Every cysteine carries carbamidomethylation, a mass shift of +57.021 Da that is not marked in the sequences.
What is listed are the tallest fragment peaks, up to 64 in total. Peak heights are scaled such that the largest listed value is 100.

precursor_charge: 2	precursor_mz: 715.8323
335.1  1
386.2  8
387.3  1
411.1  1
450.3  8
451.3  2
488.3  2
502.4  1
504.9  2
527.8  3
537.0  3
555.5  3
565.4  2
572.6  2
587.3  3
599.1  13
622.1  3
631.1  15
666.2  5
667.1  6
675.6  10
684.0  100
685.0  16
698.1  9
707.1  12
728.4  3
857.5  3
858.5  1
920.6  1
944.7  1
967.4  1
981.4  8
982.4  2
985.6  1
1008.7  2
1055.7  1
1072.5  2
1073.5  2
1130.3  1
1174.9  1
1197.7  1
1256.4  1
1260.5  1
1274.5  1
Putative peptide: VASTSQEYDKM[Oxidation]R, 0.99
Mass error: -0.5 ppm; Matched intensity: 27%; Cleavages seen: 9 of 11; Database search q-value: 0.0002; Protein's organism: Homo sapiens; Order not fixed by the main ion series: S5-Q6, M11-R12
Matched peaks: 450.3: y3, 451.3: y3 M+1, 527.8: y8-H2O^2+, 537.0: y8^2+, 555.5: b10^2+, 565.4: y4, 587.3: y9^2+, 631.1: y10^2+, 666.2: y11^2+, 707.1: parent-H2O^2+, 728.4: y5, 857.5: y6, 858.5: y6 M+1, 981.4: b9, 982.4: b9 M+1

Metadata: The sample analysed here came from Homo sapiens. Recorded for this sample: strain: MCF-7; material: cells; extract: immunoprecipitate, in-gel trypsin digest. The digestion used trypsin. Fragments were measured at unit resolution, so match them within 0.5 m/z.